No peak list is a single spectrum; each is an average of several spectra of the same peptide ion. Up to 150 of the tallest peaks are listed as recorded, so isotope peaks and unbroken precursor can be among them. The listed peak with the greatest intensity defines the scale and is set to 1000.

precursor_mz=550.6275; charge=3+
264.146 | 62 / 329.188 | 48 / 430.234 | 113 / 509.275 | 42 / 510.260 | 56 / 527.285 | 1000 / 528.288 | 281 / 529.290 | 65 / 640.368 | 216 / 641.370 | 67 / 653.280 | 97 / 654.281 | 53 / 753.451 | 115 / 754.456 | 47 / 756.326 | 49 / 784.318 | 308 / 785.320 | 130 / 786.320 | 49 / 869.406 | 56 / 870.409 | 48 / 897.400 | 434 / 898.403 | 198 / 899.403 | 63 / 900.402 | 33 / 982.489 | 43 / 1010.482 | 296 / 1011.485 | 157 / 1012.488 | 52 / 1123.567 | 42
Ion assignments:
| m/z | ion |
|---|---|
| 329.19 | y3 |
| 430.23 | y4 |
| 527.29 | y5 |
| 264.15 | y5++ |
| 640.37 | y6 |
| 753.45 | y7 |
| 653.28 | b6 |
| 784.32 | b7 |
| 897.40 | b8 |
| 1010.48 | b9 |
| 1123.57 | b10 |
| 509.28 | y5-H2O |
| 510.26 | y5-NH3 |
| 756.33 | a7 |
| 869.41 | a8 |
| 982.49 | a9 |
| 528.29 | y5 13C |
| 529.29 | y5 13C2 |
| 641.37 | y6 13C |
| 654.28 | b6 13C |
| 754.46 | y7 13C |
| 785.32 | b7 13C |
| 786.32 | b7 13C2 |
| 870.41 | a8 13C |
| 898.40 | b8 13C |
| 899.40 | b8 13C2 |
| 900.40 | b8 13C3 |
| 1011.49 | b9 13C |
| 1012.49 | b9 13C2 |
First choice: GLTHDEMLLLPTGPR - 99%
Modifications: none
Formula: C72H120N20O22S
Calculated monoisotopic mass: 1648.8607 Da
Cleavages seen: 7 of 14
Order not fixed by the main ion series: G1-E6, G13-R15

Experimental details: The material is from Zea mays. Fragment ions were generated by CID.